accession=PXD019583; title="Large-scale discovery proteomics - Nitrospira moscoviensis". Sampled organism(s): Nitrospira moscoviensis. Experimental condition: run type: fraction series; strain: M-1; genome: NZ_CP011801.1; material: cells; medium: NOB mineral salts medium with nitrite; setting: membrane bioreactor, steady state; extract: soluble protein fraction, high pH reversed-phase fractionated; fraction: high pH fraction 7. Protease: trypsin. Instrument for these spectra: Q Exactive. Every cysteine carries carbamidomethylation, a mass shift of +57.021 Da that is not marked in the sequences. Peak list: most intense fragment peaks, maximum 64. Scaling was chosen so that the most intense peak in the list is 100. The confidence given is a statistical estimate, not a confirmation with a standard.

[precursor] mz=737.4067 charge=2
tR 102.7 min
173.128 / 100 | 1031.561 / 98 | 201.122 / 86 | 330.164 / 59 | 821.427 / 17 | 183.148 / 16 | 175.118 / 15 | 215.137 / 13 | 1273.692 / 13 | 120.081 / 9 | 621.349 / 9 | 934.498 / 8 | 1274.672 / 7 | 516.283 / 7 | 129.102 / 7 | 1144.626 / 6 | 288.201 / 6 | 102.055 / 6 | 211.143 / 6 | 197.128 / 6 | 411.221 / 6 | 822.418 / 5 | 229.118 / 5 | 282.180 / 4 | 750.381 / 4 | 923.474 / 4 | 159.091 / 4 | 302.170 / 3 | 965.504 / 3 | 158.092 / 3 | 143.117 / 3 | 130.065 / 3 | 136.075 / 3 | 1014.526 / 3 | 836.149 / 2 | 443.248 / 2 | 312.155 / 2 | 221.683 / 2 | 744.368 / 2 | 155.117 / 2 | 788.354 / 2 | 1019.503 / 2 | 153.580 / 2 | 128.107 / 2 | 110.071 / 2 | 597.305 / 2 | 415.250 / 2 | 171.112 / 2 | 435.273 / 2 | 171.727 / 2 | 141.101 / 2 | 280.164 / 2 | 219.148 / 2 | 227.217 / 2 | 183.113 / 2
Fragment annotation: y1 175.118; y2 288.201; y3 435.273; y4 621.349; y5 750.381; y6 821.427; y6++ 411.221; y7 934.498; y8 1031.561; y8++ 516.283; y10 1273.692; b2 201.122; b3 330.164; b4 443.248; y1-NH3 158.092; y8-NH3 1014.526; b2-H2O 183.113; b3-H2O 312.155; a2 173.128; a3 302.170; a4 415.250; int. IP-CO 183.148; int. IP 211.143; int. VE 229.118; int. PIA 282.180; int. PIAEWF 744.368; imm. E 102.055; imm. F 120.081; imm. W 159.091
Likeliest peptide: TVEIPIAEWFLR [high]
Calculated mass: 1472.8028 Da; Precursor mass error: -2.6 ppm; Cleavages seen: 10 of 11; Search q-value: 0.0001; Source protein: Methyltransferase type 11 domain-containing protein (NITMOv2_3496, A0A0K2GG07); Location: 69-80; Residues the ladder does not order: T1-V2